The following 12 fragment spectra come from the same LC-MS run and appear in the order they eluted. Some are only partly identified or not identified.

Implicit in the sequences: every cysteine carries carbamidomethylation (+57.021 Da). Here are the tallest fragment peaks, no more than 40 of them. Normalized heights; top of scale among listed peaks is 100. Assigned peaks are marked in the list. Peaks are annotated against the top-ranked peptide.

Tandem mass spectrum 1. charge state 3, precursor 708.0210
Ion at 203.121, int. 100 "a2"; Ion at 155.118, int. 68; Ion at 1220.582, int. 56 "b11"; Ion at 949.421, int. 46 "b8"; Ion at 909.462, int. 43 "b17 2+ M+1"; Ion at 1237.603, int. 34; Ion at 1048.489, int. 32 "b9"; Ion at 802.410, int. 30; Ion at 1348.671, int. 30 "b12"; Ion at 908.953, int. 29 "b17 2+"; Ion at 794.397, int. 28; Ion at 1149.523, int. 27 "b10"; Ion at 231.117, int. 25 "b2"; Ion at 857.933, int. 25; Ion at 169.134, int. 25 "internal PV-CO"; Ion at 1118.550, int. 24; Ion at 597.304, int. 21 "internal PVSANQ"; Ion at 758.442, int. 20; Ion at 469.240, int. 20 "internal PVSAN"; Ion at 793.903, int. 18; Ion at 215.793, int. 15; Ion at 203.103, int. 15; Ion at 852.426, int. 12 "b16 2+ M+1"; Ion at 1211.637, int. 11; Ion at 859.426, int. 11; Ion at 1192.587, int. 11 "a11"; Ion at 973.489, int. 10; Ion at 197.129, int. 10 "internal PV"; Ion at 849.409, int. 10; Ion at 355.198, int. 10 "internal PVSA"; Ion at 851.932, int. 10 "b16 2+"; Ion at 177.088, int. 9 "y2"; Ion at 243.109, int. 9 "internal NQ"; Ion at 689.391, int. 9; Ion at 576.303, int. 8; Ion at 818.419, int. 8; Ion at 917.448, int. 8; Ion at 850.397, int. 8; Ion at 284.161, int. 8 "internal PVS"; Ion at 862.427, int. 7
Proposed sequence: VMNADRFDVTAKPVSANQAS picked at isotope +1
Assignment confidence: 0.90
Modified residues: none
Chemical formula: C89H145N27O31S
Intensity explained: 59%
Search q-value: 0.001

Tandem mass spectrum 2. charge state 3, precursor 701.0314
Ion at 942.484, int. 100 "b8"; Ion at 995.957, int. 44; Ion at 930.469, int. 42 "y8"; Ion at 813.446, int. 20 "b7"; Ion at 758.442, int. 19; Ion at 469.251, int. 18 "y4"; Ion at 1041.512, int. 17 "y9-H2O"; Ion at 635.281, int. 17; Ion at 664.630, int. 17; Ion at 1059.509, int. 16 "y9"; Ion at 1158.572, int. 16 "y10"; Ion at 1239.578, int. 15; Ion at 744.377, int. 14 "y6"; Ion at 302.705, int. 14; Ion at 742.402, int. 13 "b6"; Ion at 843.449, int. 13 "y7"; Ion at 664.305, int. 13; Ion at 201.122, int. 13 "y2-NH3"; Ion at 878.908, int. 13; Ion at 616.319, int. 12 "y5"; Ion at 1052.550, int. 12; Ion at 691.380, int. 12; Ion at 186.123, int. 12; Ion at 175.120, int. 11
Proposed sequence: LREELTAEVESVQFHNAK picked at isotope +1
Assignment confidence: 0.99
Modified residues: none
Chemical formula: C91H146N26O31
Intensity explained: 60%
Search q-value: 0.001

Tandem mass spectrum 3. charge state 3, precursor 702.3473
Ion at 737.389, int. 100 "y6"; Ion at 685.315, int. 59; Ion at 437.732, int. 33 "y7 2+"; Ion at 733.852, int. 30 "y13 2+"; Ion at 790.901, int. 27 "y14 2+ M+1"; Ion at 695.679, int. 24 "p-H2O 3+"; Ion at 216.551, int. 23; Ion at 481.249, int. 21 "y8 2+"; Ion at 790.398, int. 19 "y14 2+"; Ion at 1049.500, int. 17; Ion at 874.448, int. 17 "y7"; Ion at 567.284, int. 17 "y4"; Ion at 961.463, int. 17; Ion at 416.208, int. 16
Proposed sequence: EGVTHLAFEASSHGLTQYR picked at isotope +2
Assignment confidence: 0.90
Modified residues: none
Chemical formula: C92H139N27O30
Intensity explained: 69%
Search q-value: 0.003

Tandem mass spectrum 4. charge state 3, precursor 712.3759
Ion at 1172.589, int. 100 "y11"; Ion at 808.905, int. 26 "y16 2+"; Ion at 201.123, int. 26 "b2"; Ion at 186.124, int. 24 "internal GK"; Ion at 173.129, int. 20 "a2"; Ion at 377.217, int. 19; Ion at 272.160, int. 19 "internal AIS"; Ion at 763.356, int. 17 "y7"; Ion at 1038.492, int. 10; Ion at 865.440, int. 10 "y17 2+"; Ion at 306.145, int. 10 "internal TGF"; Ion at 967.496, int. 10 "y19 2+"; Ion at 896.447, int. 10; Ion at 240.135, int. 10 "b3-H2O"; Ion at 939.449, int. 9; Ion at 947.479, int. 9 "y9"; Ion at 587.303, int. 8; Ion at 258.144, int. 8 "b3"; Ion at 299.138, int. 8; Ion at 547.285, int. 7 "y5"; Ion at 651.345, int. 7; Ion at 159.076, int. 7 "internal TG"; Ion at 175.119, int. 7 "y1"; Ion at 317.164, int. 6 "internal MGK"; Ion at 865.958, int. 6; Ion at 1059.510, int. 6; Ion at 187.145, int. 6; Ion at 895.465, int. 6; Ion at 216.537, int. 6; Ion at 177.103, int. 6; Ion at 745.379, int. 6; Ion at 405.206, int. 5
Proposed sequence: VTGFLGAMGKPQAISEAEATR picked at isotope +1
Assignment confidence: 0.90
Modified residues: none
Chemical formula: C92H152N26O30S
Intensity explained: 73%
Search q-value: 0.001

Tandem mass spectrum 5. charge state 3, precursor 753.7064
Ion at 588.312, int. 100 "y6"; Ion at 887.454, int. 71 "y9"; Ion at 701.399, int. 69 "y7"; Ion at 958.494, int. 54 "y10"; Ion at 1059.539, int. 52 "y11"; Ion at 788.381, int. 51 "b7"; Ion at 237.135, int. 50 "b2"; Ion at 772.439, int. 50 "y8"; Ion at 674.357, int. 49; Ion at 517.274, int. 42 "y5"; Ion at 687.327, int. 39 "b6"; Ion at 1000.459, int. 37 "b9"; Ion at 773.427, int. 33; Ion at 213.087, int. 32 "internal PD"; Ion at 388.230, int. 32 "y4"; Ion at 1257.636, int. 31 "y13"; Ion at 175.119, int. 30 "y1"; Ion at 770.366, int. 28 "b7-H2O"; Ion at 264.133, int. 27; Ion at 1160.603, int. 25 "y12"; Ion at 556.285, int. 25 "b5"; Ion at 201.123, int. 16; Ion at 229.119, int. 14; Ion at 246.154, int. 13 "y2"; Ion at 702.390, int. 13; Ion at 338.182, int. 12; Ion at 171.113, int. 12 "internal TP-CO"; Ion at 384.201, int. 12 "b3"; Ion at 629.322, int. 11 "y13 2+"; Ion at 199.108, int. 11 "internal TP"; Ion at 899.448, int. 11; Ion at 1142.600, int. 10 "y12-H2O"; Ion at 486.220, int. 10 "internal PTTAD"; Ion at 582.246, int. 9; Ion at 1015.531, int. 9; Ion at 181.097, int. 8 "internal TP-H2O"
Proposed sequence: VHFTAMTPDPTTADALAEAAAR picked at isotope +2
Assignment confidence: 0.99
Modified residues: none
Chemical formula: C97H153N27O33S
Intensity explained: 83%
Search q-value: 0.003

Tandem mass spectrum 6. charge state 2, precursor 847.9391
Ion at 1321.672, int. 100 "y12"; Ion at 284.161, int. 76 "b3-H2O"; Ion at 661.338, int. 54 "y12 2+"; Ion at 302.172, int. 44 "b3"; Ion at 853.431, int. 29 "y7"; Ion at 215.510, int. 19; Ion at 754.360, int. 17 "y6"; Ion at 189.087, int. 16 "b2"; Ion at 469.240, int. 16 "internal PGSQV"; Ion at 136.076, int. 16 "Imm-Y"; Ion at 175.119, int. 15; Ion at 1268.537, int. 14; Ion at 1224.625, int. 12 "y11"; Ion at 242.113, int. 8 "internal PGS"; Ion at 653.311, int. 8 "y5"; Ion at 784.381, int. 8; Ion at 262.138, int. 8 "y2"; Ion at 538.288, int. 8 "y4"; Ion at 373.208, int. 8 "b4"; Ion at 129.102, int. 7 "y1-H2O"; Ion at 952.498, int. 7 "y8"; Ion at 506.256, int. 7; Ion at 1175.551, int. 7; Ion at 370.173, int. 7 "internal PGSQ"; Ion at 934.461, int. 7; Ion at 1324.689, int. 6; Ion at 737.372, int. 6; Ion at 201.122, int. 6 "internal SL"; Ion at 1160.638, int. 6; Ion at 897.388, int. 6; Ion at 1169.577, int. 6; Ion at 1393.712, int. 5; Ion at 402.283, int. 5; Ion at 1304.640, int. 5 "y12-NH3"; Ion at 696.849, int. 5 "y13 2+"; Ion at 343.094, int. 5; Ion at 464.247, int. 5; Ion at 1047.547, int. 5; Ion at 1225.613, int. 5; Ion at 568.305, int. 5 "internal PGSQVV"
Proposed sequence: TSLAPGSQVVTDYLDK picked at isotope +1
Assignment confidence: 0.99
Modified residues: none
Chemical formula: C74H120N18O27
Intensity explained: 77%
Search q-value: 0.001

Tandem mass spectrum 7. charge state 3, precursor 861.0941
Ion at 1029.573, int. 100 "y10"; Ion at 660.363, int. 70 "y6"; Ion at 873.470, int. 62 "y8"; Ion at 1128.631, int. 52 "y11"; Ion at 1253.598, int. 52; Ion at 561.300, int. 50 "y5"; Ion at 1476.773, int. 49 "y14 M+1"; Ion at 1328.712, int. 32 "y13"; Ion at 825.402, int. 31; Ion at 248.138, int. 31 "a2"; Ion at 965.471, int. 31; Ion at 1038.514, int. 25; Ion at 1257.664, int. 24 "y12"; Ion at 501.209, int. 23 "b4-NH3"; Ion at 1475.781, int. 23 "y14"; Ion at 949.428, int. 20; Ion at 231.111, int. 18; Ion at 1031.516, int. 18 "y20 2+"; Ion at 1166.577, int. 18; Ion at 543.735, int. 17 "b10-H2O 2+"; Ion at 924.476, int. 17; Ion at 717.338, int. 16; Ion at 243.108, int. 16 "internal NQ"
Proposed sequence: QFNQASYGAHFAEVGVNVVTGEVR picked at isotope +2
Assignment confidence: 0.85
Other candidates: something unlisted 0.15
Modified residues: none
Chemical formula: C114H171N33O36
Intensity explained: 71%
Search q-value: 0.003

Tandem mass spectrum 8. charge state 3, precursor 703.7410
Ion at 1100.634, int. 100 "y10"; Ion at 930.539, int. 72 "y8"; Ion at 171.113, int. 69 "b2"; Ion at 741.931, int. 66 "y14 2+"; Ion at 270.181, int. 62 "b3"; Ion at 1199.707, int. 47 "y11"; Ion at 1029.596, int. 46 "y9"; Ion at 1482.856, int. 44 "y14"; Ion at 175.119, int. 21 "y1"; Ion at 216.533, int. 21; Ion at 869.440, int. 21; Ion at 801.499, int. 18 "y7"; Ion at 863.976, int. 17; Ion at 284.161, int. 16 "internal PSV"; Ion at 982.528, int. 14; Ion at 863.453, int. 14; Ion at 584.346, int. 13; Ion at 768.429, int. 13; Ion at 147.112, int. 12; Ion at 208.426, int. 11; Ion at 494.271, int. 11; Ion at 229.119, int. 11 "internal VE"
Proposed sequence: GIVLNEPSVVAVETINGIKR picked at isotope +1
Assignment confidence: 0.80
Other candidates: GIVLN[+0.9840]EPSVVAVETINGIKR 0.05

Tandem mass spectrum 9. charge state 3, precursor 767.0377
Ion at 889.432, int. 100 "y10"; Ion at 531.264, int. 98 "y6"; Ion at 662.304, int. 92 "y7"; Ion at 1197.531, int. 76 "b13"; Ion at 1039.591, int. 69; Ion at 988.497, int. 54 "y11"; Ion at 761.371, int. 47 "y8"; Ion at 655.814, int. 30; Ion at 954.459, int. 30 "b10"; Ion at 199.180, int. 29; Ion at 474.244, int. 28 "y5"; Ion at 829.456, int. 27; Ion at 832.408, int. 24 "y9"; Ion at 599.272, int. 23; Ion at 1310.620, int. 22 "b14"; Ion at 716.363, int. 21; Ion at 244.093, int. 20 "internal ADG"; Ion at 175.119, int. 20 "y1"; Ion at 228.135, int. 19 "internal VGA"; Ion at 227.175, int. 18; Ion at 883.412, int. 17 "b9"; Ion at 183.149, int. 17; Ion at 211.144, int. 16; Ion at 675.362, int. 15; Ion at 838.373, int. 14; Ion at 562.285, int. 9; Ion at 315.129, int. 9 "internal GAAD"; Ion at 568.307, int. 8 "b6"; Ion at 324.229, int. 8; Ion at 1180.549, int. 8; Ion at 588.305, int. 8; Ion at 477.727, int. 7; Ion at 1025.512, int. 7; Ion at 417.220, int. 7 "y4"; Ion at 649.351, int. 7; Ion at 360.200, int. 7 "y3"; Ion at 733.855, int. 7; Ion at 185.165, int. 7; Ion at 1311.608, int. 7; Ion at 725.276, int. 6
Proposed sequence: APASLQEEGAADGIVGAVMGGGNAR picked at isotope +1
Assignment confidence: 0.90
Modified residues: none
Chemical formula: C94H156N30O35S
Intensity explained: 65%
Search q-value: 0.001

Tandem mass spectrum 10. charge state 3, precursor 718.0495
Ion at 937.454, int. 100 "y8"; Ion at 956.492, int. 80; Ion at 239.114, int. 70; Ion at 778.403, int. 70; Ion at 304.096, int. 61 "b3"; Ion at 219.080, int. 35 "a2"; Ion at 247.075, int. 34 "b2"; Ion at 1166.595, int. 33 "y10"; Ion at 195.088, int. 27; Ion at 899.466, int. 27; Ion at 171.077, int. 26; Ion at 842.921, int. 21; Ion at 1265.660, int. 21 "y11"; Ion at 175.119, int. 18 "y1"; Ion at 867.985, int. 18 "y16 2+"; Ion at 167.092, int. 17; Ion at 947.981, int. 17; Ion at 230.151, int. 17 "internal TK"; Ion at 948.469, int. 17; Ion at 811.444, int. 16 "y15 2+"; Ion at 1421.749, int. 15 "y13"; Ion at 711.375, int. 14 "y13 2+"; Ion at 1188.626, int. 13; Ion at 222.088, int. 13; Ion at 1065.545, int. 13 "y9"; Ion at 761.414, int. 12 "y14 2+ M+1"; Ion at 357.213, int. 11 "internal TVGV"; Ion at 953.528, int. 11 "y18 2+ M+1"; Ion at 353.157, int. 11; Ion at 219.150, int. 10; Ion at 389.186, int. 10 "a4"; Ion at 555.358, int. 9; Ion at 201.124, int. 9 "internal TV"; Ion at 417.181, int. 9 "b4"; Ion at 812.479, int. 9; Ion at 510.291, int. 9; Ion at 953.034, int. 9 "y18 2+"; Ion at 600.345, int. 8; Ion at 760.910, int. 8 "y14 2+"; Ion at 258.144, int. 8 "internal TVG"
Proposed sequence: DMGILTVGVVTKPFAFEGNR picked at isotope +1
Assignment confidence: 0.99
Modified residues: none
Chemical formula: C97H155N25O28S
Intensity explained: 51%
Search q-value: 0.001

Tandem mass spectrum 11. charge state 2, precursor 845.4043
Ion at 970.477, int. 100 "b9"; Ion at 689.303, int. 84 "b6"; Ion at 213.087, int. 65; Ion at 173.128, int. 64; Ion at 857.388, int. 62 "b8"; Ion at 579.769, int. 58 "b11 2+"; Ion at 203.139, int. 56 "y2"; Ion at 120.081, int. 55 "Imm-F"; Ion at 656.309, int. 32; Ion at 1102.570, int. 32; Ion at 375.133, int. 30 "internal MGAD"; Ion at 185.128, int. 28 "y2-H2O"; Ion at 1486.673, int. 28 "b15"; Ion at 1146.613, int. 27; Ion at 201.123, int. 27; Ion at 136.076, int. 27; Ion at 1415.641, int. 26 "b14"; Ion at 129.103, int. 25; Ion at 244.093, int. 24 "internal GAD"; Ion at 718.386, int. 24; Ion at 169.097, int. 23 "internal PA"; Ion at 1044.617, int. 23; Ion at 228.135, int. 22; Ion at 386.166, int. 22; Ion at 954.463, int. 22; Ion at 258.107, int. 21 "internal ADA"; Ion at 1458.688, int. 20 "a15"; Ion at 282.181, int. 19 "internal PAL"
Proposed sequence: AHEGFFPALMGADAALA picked at isotope +1
Assignment confidence: 0.85
Other candidates: something unlisted 0.15
Modified residues: none
Chemical formula: C77H113N19O22S
Intensity explained: 61%
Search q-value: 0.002

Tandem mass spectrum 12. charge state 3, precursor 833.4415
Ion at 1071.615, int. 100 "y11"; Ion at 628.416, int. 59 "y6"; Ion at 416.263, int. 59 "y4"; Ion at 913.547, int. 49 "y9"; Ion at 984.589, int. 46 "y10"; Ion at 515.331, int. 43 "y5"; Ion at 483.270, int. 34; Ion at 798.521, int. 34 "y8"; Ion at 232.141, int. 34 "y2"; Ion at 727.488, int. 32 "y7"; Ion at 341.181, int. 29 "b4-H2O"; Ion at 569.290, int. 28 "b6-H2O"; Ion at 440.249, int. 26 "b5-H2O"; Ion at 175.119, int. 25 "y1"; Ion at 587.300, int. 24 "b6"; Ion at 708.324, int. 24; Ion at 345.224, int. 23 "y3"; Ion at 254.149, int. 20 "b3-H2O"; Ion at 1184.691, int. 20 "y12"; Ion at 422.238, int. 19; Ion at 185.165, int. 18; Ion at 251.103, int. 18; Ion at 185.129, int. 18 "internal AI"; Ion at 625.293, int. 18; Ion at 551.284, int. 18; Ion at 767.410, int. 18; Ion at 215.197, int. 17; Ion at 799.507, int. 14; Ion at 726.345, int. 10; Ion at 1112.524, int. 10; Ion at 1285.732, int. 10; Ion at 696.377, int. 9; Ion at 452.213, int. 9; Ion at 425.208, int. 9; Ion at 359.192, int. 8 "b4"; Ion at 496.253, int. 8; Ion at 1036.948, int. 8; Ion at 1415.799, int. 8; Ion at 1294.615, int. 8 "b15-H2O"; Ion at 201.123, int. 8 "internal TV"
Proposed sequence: ATVSVEPAAGGAAETLSADAVLVAIGR picked at isotope +2
Assignment confidence: 0.90
Modified residues: none
Chemical formula: C107H182N30O38
Intensity explained: 71%
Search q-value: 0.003

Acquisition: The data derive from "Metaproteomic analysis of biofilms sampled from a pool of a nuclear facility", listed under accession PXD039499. Biofilms were scraped from the walls of a nuclear facility storage pool at four locations. Each sample was analysed once by metaproteomics to identify taxa and compare the functions of the two main genera. Experimental condition: organism: biofilm bacterial community (Sphingomonas, Caulobacter, Acidovorax); material: biofilm scraped from pool wall; setting: storage pool for radioactive materials in a nuclear facility. For digestion, trypsin was used. Spectra were acquired on Q Exactive HF.